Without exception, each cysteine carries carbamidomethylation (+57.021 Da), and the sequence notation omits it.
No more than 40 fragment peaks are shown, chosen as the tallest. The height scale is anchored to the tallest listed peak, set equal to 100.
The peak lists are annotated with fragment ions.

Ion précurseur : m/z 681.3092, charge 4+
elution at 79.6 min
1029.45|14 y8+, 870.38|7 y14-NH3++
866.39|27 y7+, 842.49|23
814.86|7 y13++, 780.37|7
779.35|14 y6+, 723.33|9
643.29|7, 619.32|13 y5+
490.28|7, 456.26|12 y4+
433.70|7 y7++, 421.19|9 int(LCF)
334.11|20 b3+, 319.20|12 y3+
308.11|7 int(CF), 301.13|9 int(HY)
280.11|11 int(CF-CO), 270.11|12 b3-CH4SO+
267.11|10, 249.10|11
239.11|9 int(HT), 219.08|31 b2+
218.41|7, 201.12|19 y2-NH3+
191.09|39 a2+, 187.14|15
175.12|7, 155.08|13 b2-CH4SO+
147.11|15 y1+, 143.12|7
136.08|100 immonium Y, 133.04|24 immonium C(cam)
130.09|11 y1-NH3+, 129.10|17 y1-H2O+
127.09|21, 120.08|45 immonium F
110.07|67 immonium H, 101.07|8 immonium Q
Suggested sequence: M(ox)ADLCFLVQHYDLAYSCYHTAK
Confidence in the match: fairly confident
Could also be: none in contention
Modified residues: oxidation on M1; Elemental formula: C121H176N30O36S3; Calculated monoisotopic mass: 2721.2026 Da; Precursor error: +1.9 ppm; Matched intensity: 82%; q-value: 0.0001; Protein's organism: Homo sapiens

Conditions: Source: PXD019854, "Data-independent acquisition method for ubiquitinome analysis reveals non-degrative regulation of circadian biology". Sample organism: Homo sapiens. The digest was prepared with trypsin. The mass spectrometer used was Q Exactive, with HCD as the fragmentation method.